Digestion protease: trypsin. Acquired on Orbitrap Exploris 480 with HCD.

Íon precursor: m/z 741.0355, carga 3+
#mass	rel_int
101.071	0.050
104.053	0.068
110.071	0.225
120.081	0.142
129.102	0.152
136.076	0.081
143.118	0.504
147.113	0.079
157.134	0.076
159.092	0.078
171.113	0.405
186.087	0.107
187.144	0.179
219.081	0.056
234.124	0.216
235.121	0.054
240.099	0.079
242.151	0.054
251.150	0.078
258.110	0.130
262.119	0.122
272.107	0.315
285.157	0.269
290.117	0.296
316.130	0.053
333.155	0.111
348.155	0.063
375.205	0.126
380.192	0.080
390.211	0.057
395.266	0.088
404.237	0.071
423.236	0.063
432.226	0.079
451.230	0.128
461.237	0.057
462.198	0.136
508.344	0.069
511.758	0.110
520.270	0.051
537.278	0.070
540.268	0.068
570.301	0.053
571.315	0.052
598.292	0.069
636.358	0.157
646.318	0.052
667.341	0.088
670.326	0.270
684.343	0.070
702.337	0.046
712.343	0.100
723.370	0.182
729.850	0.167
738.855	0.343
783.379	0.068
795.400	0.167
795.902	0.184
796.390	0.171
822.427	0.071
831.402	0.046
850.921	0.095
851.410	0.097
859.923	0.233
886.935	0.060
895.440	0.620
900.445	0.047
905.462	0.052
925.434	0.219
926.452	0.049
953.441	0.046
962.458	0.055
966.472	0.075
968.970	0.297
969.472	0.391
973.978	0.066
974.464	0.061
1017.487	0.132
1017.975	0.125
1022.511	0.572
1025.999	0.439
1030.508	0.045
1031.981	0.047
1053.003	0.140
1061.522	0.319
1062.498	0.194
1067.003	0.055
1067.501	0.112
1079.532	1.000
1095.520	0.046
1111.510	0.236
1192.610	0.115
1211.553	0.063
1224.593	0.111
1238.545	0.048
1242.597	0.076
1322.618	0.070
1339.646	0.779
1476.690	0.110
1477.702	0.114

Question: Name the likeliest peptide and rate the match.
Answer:
1. VANFAEIHPFENTDRWFK - 99%

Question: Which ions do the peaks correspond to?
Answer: y10 (1339.646) | y14++ (895.440) | a2 (143.118) | y16++ (1025.999) | b2 (171.113) | y15++ M+1 (969.472) | y11++ (738.855) | y17++ (1061.522) | y15++ (968.970) | y10++ (670.326) | b3 (285.157) | y13++ (859.923) | immonium H (110.071) | internal NF-CO (234.124) | y12++ M+1 (795.902) | y11-H2O++ (729.850) | y12++ (795.400) | y4 (636.358) | y1-H2O (129.102) | immonium F (120.081) | y17-NH3++ (1053.003) | internal NFAE (462.198) | y16-NH3++ (1017.487) | internal AEIH (451.230) | internal NF (262.119) | y11 M+1 (1477.702) | internal ANF (333.155) | y9-H2O (1224.593) | y11 (1476.690) | internal AN (186.087) | y13-NH3++ (851.410) | y13-H2O++ (850.921) | internal EIH (380.192) | b4 (432.226) | y1 (147.113) | internal IH (251.150) | immonium W (159.092) | y9 (1242.597) | y7 (966.472) | y10-NH3 (1322.618) | internal FAE (348.155) | y14-NH3++ (886.935) | internal FAEI (461.237) | b9-NH3 (962.458) | internal HP (235.121) | y15+++ (646.318) | y8 (1095.520)
Probable second peptide in the scan: EQIWEEFSNATK (2+), giving b2 (258.110) | y5 (520.270) | y6 (667.341) | y7 (796.390) | y8 (925.434) | y9 (1111.510)